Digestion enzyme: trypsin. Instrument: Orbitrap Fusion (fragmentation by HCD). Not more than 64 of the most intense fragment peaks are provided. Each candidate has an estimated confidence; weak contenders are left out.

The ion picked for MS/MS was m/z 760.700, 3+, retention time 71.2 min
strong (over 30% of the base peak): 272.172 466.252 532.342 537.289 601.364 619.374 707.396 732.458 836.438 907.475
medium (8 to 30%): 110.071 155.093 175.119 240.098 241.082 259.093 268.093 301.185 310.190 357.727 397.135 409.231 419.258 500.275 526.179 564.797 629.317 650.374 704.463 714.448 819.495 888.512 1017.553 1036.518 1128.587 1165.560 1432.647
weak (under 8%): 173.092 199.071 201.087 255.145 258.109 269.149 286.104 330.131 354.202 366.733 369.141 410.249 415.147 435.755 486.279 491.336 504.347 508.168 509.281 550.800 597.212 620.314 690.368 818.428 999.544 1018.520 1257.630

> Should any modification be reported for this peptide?
Yes, it is modified: a TMTpro tag on the N-terminus and phosphorylation on S6.

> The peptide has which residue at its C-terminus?
It is arginine (R).

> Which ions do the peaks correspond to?
* 175.119 = y1
* 272.172 = y2
* 409.231 = y3
* 466.252 = y4
* 537.289 = y5
* 269.149 = y5(2+)
* 650.374 = y6
* 707.396 = y7
* 354.202 = y7(2+)
* 836.438 = y8
* 907.475 = y9
* 1036.518 = y10
* 1165.560 = y11
* 419.258 = b1
* 532.342 = b2
* 619.374 = b3
* 732.458 = b4
* 819.495 = b5
* 255.145 = y2-17
* 690.368 = y7-17
* 818.428 = y8-18
* 601.364 = b3-18
* 714.448 = b4-18
* 888.512 = b6-98
* 1017.553 = b7-98
* 504.347 = a2
* 704.463 = a4
* 173.092 = int. EA-28
* 201.087 = int. EA
* 240.098 = int. AEG-18
* 241.082 = int. EE-18
* 258.109 = int. AEG
* 259.093 = int. EE
* 330.131 = int. EEA
* 110.071 = H immonium

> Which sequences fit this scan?
(+304.21)-NISLSS(+79.97)EEEAEGLAGHPR
Confidence: confident
Competing matches: -

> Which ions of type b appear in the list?
b1, b2, b3, b4 and b5.

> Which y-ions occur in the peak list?
y1, y2, y3, y4, y5, y6, y7, y8, y9, y10 and y11.

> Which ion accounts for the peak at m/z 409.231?
The signal at m/z 409.231 corresponds to y3, namely the last 3 residues (HPR), charge 1+.

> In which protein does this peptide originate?
Rab-like protein 6 (Rabl6, Q5U3K5), residues 478 to 495.